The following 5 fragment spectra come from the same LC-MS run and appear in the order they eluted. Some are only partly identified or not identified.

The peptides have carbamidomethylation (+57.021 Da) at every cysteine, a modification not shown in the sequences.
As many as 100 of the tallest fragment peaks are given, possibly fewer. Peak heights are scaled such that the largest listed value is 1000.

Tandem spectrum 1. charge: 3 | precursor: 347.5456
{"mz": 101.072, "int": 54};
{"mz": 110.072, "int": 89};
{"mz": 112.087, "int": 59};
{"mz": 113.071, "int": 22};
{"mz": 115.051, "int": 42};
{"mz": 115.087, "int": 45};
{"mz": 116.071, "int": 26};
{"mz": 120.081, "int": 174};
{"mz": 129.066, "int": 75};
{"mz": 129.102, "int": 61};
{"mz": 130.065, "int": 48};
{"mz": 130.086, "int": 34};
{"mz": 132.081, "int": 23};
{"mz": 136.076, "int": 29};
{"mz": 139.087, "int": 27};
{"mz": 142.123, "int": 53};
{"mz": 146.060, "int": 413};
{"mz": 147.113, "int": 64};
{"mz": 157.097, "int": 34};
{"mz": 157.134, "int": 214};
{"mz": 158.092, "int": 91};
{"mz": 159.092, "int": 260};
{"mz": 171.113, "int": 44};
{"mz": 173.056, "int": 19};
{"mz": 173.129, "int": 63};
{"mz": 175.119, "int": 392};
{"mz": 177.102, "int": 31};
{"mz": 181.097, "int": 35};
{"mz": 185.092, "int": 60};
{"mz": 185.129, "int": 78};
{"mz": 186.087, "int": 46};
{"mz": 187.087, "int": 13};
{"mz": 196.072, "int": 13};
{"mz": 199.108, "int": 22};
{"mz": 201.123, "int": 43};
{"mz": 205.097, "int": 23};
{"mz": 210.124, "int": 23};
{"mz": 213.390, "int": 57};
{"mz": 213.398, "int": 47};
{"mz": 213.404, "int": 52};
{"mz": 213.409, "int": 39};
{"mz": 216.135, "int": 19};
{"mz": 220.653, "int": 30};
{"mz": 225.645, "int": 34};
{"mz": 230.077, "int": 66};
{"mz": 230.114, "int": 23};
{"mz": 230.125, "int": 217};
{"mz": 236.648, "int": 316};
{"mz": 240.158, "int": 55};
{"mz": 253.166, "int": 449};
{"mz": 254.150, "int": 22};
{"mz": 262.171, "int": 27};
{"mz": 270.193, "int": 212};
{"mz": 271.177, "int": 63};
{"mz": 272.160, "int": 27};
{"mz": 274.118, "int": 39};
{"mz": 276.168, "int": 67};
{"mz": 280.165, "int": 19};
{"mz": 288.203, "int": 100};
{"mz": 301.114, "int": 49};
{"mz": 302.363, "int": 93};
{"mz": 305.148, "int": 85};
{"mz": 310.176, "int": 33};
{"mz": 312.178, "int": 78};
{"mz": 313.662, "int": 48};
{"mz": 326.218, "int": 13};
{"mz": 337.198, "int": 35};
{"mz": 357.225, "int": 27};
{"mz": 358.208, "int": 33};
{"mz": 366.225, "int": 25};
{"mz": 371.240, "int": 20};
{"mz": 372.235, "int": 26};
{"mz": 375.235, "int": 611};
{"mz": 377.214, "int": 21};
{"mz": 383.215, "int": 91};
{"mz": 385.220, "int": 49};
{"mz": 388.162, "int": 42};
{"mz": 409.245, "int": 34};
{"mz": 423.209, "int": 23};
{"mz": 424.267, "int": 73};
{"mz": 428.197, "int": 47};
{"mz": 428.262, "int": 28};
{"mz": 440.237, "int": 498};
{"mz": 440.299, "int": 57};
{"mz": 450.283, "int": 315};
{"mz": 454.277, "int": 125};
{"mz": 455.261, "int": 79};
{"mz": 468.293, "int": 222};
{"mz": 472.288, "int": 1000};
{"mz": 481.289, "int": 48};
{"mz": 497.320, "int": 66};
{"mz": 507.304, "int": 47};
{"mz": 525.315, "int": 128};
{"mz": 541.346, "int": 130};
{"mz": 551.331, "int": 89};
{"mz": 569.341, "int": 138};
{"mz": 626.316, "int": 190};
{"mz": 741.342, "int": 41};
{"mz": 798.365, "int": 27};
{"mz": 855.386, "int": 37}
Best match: DLARLPVTR
How sure: 90%
Theoretical neutral mass: 1039.6138 Da
Error: +1.1 ppm
Backbone bonds with an ion: 5 of 8
Identified fragments: y1 = 175.119 | y2 = 276.168 | y3 = 375.235 | y4 = 472.288 | y4++ = 236.648 | y6++ = 371.240 | b5 = 569.341 | y1-NH3 = 158.092 | y3-H2O = 357.225 | y3-NH3 = 358.208 | y4-H2O = 454.277 | y4-NH3 = 455.261 | b5-H2O = 551.331 | a2 = 201.123 | a3 = 272.160 | a5 = 541.346 | imm. R-NH3 = 112.087
Probable co-eluting peptide: LAGGDWGAHR (3+, m/z 347.17): b2 = 185.129 | y2 = 312.178 | y3 = 383.215 | y4 = 440.237 | y5 = 626.316 | y6 = 741.342 | y7 = 798.365 | y8 = 855.386

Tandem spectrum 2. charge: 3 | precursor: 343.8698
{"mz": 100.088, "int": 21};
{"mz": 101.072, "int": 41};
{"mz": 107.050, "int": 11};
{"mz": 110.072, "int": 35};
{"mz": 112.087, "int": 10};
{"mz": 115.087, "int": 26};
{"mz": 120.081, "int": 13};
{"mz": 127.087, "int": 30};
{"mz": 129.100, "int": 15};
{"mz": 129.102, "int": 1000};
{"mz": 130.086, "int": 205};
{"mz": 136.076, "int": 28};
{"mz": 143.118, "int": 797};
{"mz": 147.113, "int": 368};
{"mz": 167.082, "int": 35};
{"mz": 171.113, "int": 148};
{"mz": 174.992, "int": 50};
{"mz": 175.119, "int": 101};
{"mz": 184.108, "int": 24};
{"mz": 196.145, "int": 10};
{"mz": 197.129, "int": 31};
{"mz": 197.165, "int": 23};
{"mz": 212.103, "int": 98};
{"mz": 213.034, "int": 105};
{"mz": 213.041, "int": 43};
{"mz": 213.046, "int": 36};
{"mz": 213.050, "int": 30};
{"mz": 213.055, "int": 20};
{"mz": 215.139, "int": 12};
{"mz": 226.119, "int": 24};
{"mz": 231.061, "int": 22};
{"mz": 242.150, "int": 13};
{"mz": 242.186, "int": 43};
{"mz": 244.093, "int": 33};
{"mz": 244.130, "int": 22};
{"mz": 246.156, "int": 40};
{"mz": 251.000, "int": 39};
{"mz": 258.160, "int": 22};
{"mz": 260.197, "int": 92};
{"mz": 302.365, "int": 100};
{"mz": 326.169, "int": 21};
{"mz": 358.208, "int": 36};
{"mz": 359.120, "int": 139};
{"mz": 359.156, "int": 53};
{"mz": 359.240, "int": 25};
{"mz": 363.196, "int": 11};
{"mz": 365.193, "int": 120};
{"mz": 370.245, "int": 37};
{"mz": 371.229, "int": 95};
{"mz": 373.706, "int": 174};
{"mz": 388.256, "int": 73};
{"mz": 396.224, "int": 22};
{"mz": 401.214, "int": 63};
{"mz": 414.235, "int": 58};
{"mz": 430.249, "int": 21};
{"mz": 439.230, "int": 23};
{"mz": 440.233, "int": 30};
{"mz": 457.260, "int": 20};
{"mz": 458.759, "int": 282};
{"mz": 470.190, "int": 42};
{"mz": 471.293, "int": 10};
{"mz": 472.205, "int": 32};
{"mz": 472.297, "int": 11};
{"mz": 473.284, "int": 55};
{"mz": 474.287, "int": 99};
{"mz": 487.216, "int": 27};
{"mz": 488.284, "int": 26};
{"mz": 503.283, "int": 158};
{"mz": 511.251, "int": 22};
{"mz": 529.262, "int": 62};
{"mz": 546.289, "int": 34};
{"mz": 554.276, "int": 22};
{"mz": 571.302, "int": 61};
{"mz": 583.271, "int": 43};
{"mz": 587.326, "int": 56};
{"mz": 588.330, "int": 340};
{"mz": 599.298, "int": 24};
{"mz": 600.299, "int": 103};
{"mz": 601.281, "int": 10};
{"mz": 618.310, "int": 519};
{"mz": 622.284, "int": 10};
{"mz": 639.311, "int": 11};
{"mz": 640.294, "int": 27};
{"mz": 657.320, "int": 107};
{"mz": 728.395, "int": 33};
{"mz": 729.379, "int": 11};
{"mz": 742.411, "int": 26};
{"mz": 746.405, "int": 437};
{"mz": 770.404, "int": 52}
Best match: LGLKDDQIK
How sure: 99%
Theoretical neutral mass: 1028.5866 Da
Error: +0.9 ppm
Backbone bonds with an ion: 8 of 8
Identified fragments: y1 = 147.113 | y2 = 260.197 | y3 = 388.256 | y4 = 503.283 | y5 = 618.310 | y6 = 746.405 | y6++ = 373.706 | y7++ = 430.249 | y8++ = 458.759 | b2 = 171.113 | b7 = 770.404 | y1-H2O = 129.102 | y1-NH3 = 130.086 | y2-H2O = 242.186 | y3-H2O = 370.245 | y3-NH3 = 371.229 | y5-H2O = 600.299 | y5-NH3 = 601.281 | y6-H2O = 728.395 | y6-NH3 = 729.379 | y6-NH3++ = 365.193 | a2 = 143.118 | a7 = 742.411 | internal DD = 231.061 | internal QI = 242.150 | internal DQ = 244.093 | internal KD = 244.130 | internal DDQ = 359.120 | internal KDD = 359.156 | internal GLKD = 414.235 | internal DDQI = 472.205 | internal KDDQ = 487.216 | imm. Q = 101.072

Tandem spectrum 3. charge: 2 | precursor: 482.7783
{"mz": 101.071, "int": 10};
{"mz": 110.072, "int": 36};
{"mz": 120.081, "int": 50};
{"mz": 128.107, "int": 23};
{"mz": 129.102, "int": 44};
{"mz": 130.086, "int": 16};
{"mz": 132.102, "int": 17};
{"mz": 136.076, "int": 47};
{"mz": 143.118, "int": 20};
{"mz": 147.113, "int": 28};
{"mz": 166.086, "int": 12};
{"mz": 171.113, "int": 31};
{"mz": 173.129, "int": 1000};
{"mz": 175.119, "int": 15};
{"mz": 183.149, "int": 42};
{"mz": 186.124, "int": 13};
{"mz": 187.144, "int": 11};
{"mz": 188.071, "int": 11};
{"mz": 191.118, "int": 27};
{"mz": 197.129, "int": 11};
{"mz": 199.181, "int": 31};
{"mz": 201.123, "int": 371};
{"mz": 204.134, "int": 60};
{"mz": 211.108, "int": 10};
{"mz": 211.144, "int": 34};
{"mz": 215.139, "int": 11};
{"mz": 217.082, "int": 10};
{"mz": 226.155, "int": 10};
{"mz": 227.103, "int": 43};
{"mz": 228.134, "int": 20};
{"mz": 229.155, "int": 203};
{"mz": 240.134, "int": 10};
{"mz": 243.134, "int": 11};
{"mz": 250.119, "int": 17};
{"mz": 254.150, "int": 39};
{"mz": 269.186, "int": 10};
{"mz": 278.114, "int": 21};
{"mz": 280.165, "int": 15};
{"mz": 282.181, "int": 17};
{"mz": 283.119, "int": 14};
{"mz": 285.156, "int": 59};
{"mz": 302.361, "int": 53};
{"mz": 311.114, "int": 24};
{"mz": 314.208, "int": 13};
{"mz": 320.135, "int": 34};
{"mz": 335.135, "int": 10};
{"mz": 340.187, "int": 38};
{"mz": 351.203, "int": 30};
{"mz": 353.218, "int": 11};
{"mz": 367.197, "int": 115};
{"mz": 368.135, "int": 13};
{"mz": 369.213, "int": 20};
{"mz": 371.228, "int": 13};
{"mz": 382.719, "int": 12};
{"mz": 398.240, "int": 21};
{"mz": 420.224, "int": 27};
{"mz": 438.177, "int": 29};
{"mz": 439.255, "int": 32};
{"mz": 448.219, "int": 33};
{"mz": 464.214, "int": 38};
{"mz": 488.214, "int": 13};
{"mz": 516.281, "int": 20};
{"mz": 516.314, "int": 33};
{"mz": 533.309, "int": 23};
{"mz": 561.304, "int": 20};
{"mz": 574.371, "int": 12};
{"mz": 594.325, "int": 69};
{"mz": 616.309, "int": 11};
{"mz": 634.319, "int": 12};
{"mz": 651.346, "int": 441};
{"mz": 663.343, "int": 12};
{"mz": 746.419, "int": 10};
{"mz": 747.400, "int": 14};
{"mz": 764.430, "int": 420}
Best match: SLLGINYGK
How sure: 95%
Theoretical neutral mass: 963.5389 Da
Error: +3.2 ppm
Backbone bonds with an ion: 6 of 8
Identified fragments: y1 = 147.113 | y2 = 204.134 | y3 = 367.197 | y5 = 594.325 | y6 = 651.346 | y7 = 764.430 | y7++ = 382.719 | b2 = 201.123 | b3 = 314.208 | b4 = 371.228 | y1-H2O = 129.102 | y1-NH3 = 130.086 | y2-H2O = 186.124 | y4-NH3 = 464.214 | y6-NH3 = 634.319 | y7-NH3 = 747.400 | b4-H2O = 353.218 | a2 = 173.129 | internal LG-CO = 143.118 | internal LG = 171.113 | internal IN = 228.134 | internal NY-CO = 250.119 | internal NY = 278.114 | internal GIN = 285.156 | internal NYG = 335.135 | internal LGIN = 398.240 | internal GINY = 448.219 | imm. Y = 136.076

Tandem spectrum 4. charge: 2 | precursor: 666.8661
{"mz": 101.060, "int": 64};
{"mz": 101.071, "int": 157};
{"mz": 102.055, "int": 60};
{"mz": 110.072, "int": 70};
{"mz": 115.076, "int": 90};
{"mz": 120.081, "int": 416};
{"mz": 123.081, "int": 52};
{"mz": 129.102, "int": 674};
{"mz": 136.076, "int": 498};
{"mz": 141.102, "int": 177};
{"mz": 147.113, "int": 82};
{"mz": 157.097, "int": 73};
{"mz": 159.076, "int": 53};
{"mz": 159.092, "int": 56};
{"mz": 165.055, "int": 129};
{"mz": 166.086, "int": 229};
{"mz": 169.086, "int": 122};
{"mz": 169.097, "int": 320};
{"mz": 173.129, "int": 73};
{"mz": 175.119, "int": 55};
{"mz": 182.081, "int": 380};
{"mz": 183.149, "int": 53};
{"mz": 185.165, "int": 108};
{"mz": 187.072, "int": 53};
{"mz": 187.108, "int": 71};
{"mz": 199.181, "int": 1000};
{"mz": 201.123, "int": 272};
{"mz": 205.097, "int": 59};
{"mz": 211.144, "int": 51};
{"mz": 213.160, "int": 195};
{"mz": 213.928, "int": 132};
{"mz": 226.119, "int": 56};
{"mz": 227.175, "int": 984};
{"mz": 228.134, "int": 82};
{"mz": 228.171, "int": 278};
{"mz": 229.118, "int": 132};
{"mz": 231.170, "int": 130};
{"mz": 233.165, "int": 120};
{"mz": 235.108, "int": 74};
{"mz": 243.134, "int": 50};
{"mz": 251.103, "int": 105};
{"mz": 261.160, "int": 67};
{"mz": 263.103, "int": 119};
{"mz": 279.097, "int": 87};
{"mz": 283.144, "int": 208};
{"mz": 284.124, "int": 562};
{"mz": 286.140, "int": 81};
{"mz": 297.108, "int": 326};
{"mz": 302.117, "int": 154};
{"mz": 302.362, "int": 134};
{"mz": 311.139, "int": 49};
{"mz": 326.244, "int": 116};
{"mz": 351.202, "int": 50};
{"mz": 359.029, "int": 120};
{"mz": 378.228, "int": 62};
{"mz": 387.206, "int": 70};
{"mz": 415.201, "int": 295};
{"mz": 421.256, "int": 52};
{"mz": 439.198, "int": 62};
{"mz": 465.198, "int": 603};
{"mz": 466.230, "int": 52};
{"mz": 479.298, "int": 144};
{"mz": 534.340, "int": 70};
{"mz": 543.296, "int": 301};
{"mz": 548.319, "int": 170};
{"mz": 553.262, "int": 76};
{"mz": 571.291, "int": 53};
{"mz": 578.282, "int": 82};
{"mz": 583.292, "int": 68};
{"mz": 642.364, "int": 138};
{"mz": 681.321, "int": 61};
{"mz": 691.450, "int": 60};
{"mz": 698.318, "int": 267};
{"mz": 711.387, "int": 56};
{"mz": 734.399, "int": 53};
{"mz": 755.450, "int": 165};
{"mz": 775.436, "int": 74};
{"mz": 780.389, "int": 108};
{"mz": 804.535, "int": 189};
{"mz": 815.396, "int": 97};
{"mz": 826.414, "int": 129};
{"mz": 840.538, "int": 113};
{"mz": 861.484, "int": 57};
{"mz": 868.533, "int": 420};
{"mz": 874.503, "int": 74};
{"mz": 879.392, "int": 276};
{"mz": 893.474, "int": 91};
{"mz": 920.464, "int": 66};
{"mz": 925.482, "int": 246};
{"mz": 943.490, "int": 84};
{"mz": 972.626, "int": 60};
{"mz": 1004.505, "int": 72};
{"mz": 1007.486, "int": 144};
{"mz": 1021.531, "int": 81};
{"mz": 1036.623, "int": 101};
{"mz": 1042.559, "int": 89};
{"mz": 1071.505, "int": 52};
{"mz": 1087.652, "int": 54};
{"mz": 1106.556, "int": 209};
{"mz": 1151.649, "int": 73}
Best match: no confident match

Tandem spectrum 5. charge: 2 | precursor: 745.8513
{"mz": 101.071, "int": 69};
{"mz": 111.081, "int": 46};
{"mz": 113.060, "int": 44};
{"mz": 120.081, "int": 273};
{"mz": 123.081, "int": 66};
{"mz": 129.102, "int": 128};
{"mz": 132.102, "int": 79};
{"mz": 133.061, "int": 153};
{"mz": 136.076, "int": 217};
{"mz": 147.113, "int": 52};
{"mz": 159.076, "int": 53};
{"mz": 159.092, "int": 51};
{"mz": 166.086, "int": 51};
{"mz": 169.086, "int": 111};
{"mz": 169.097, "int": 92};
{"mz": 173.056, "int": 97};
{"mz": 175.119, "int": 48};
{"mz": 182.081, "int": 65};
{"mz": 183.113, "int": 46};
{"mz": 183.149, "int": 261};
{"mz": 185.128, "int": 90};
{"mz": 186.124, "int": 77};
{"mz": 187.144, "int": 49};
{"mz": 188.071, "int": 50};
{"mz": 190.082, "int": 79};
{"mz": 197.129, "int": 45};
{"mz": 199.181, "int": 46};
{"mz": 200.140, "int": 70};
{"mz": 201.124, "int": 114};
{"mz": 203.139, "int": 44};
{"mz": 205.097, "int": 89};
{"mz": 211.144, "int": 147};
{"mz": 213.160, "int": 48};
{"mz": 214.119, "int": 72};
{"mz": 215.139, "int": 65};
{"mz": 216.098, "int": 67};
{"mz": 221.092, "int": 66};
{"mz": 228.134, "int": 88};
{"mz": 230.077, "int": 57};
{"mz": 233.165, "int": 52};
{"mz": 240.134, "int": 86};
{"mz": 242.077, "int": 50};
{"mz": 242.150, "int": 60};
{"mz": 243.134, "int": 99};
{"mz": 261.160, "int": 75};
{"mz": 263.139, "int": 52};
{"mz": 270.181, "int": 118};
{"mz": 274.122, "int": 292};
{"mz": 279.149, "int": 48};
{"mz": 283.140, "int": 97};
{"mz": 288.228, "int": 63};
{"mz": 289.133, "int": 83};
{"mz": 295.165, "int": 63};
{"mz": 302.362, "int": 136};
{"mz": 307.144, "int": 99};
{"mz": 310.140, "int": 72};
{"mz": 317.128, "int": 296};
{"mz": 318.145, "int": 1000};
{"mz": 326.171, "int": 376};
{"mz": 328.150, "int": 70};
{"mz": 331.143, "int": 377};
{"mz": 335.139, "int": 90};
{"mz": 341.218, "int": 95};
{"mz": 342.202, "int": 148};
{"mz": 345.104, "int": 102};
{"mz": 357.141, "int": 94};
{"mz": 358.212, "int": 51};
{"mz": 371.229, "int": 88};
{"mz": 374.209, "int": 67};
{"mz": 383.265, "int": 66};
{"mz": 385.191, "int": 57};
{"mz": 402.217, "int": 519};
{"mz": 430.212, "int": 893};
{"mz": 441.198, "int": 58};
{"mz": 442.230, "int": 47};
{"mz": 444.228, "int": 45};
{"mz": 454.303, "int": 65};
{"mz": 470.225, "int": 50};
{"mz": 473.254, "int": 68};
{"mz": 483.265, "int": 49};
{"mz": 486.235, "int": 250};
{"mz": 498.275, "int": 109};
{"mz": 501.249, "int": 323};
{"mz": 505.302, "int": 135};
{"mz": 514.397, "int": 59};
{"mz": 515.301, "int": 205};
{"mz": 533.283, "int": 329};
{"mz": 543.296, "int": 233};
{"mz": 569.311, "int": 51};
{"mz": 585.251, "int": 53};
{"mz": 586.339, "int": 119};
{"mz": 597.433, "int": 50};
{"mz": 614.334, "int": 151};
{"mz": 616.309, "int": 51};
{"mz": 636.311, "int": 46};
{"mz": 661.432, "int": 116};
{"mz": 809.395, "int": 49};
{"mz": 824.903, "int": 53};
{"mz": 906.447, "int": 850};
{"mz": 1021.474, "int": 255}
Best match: no confident match

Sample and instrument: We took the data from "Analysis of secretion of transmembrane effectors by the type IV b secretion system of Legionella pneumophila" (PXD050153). The origin of the sample is Legionella pneumophila. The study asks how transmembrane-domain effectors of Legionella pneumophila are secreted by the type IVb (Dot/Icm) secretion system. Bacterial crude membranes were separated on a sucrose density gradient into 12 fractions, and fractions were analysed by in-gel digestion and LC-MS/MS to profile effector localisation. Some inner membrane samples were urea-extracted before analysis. The protease here was trypsin. Spectra were acquired by HCD fragmentation; the instrument was Q Exactive.